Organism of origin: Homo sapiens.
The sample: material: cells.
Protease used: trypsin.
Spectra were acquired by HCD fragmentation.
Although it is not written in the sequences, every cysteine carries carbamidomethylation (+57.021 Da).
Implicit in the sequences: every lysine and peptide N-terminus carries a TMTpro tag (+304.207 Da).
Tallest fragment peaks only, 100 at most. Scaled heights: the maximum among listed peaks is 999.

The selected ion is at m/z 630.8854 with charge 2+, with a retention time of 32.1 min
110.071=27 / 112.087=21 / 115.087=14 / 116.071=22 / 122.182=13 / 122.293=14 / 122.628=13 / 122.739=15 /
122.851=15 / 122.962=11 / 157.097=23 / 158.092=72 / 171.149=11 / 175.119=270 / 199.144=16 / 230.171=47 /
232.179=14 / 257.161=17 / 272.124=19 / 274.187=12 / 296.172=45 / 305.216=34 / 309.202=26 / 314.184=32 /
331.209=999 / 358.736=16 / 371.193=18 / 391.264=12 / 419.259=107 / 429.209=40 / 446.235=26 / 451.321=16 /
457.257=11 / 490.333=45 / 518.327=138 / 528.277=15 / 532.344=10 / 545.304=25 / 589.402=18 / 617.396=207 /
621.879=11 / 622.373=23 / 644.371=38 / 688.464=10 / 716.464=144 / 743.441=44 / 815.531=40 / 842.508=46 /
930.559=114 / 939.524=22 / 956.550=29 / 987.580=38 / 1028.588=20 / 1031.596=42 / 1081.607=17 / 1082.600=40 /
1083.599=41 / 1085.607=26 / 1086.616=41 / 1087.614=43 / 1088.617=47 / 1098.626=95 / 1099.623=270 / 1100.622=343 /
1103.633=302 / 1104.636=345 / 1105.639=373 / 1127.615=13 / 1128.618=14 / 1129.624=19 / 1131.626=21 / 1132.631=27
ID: NVVVVDGVR (99%)
PTMs: only the fixed ones | Chemical formula: C49[13C]7H98N14[15N]2O16 | Calculated monoisotopic mass: 1259.7522 Da | Precursor mass error: +3.2 ppm | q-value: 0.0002 | Measured neutral mass: 1259.756 Da
Fragment assignments: y1 +R 175.119, y2 +V 274.187, y3 +G 331.209, y4 +D 446.235, y5 +V 545.304, y6 +V 644.371, y7 +V 743.441, y8 +V 842.508, b1 +N 419.259, b2 +V 518.327, b3 +V 617.396, b4 +V 716.464, b5 +V 815.531, b6 +D 930.559, b7 +G 987.580, y1-NH3 158.092, y2-NH3 257.161, y3-NH3 314.184, y4-NH3 429.209, y5-NH3 528.277, a1 391.264, a2 490.333, a3 589.402, a4 688.464, precursor-H2O^2 621.879, precursor-NH3^2 622.373, internal GV 157.097, internal VV-CO 171.149, internal VV 199.144, internal VDG 272.124, internal VVDG 371.193, imm R-NH3 112.087, cleaved tag 305.216